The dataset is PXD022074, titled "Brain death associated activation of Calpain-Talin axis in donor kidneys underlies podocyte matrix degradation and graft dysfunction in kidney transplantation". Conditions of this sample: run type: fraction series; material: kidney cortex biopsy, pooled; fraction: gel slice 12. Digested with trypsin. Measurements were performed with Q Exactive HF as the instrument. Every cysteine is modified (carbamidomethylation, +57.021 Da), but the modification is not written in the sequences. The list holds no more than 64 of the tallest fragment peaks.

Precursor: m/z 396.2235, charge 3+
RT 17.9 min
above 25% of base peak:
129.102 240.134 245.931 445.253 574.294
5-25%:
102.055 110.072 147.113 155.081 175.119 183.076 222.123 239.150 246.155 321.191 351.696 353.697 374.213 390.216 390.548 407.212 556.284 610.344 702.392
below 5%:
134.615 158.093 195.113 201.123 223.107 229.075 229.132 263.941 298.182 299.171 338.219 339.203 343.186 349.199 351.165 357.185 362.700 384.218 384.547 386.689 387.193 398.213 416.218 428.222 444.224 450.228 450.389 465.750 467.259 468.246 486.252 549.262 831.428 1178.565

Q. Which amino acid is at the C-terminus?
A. Arginine, written R.

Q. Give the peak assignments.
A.
y1: 175.119
y2: 246.155
y3: 374.213
y4: 445.253
y5: 574.294
y6: 702.392
y6 2+: 351.696
y7: 831.428
y7 2+: 416.218
y8 2+: 465.750
y1-NH3: 158.093
y2-NH3: 229.132
y3-NH3: 357.185
y4-NH3: 428.222
y5-H2O: 556.284
y6-NH3 2+: 343.186
y7-H2O 2+: 407.212
b2-H2O: 239.150
b2-NH3: 240.134
b3-H2O: 338.219
b3-NH3: 339.203
b4-H2O: 467.259
b4-NH3: 468.246
b5-H2O 2+: 298.182
b6-H2O 2+: 362.700
precursor-H2O 3+: 390.216
precursor-NH3 3+: 390.548
int(VEKE): 486.252
immonium E: 102.055

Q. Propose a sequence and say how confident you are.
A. QKVEKEAQAR
Confidence in the match: firm, 99%
Next best: nothing close

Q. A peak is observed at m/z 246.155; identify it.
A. That's y2 at m/z 246.155, in other words the last 2 residues (AR), charge 1+.

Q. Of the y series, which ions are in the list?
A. y1, y2, y3, y4, y5, y6, y7 and y8.